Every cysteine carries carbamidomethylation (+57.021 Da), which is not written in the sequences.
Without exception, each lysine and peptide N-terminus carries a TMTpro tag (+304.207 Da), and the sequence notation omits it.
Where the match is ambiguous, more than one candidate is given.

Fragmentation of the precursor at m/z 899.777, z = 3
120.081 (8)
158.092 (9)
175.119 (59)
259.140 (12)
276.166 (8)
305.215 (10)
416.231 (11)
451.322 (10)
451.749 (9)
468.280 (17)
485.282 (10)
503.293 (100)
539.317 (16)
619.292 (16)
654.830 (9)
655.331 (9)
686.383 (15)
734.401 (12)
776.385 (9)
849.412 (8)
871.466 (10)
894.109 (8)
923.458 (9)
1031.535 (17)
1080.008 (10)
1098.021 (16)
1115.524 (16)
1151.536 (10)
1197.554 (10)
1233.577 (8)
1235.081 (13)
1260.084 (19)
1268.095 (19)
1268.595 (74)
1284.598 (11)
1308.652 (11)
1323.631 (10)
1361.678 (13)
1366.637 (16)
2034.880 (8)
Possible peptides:
1. YAFGQETNVPLNNFSADQVTR plus a sodium ion in place of a proton (+21.982 Da), site not determined [probable, 90%]
Measured neutral mass: 2696.309 Da
Labelled peaks:
* 120.081 = imm. F
* 158.092 = y1-NH3+
* 175.119 = y1+
* 259.140 = y2-NH3+
* 276.166 = y2+
* 305.215 = whole tag
* 468.280 = b1+
* 485.282 = y4-H2O+
* 503.293 = y4+
* 539.317 = b2+
* 686.383 = b3+
* 776.385 = y7+
* 871.466 = b5+
* 894.109 = prec-NH3+++
* 923.458 = y8+
* 1080.008 = y19++
* 1115.524 = y20++
* 1151.536 = y10+
* 1361.678 = y12+

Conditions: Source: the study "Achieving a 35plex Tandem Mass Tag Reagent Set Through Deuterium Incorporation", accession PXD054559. Source organism: Homo sapiens. Sample conditions: material: cells. Enzyme: trypsin. Which fragmentation method? HCD.